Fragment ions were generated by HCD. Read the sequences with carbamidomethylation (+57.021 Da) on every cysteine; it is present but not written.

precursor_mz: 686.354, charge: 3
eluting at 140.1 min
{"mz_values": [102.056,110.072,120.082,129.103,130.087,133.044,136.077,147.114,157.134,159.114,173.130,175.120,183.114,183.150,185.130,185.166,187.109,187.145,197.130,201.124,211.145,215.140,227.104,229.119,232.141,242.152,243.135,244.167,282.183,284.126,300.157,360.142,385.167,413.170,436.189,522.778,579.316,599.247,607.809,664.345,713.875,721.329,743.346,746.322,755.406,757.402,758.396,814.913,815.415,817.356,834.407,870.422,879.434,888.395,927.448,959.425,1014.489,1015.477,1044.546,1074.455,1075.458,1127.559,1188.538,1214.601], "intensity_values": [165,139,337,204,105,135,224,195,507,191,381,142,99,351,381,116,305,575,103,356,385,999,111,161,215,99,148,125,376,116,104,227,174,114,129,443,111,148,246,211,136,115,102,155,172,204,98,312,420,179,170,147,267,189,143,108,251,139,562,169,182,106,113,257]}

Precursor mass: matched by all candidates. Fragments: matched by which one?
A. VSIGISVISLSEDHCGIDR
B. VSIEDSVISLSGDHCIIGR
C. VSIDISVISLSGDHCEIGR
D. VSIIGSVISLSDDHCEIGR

B, that is, VSIEDSVISLSGDHCIIGR. Matched b and y fragment ions: 3 for A, 15 for B, 4 for C and 4 for D.

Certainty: 0.99
Explained peaks:
m/z 175.12: y1 +R
m/z 232.14: y2 +G
m/z 755.41: y6
m/z 870.42: y7 +D
m/z 927.45: y8 +G
m/z 1014.49: y9 +S
m/z 1127.56: y10 +L
m/z 1214.60: y11 +S
m/z 607.81: y11²⁺
m/z 664.35: y12²⁺ +I
m/z 713.88: y13²⁺ +V
m/z 757.40: y14²⁺ +S
m/z 814.91: y15²⁺ +D
m/z 879.43: y16²⁺ +E
m/z 187.11: b2 +VS
m/z 282.18: b3-H2O
m/z 159.11: a2
m/z 102.06: imm. E
m/z 110.07: imm. H
m/z 133.04: imm. C(cam)
m/z 815.42: y15²⁺+i